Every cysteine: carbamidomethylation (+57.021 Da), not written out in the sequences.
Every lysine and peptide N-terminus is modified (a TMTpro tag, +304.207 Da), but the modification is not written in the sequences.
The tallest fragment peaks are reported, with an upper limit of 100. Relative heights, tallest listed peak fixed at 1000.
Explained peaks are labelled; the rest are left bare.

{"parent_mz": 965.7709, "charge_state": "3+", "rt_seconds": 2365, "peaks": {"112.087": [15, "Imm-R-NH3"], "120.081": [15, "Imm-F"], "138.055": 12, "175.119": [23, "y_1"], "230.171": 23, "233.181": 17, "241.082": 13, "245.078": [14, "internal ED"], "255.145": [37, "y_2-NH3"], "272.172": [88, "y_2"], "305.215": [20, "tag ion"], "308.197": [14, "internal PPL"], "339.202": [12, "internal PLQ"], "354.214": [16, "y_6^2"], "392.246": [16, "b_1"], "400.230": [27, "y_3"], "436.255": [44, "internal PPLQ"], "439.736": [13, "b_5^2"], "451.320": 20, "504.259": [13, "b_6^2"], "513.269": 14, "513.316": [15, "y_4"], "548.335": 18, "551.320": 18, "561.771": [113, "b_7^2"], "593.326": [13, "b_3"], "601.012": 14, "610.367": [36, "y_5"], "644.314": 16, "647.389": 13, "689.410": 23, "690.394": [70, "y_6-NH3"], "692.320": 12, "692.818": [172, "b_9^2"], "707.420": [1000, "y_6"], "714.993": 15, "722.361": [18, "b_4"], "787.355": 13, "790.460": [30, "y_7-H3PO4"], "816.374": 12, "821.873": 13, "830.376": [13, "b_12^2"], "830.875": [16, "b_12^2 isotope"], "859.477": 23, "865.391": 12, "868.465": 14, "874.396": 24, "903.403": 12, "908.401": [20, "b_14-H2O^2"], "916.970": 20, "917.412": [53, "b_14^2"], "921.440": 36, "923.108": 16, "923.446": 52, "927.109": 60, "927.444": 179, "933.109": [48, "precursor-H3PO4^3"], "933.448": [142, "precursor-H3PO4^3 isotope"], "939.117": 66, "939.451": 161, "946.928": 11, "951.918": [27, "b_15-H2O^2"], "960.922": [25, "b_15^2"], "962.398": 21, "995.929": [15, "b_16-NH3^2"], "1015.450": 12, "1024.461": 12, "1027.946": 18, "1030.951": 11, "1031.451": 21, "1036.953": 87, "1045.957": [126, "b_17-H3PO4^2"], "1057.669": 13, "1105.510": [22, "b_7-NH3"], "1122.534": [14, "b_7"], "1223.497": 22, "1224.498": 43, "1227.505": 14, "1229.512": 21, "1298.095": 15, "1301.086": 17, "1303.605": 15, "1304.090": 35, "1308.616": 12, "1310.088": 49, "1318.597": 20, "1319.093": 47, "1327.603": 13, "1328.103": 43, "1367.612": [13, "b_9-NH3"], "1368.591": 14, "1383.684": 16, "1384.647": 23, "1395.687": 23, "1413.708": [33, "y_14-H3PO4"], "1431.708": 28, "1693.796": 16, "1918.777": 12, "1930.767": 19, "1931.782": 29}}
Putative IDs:
  SSNEREDFDSTSSSSST[Phospho]PPLQPR	0.75
  SSNEREDFDSTSSS[Phospho]SSTPPLQPR	0.05
Source protein: Cullin-4B (CUL4B, Q13620)
Location: 69-91
Taxon: Homo sapiens

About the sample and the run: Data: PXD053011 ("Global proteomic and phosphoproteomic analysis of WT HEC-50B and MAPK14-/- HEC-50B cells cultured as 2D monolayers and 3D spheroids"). Biological source: Homo sapiens. Sample details: strain: HEC-50B; material: cells; time: 12 days culture; extract: phosphopeptides (Fe-NTA enrichment); mixed conditions: wild type and MAPK14 knockout, 2D monolayer and 3D spheroid; fraction: 3. Proteins were cut into peptides with trypsin. The peptide ions were fragmented by HCD; the mass spectrometer was Orbitrap Exploris 480.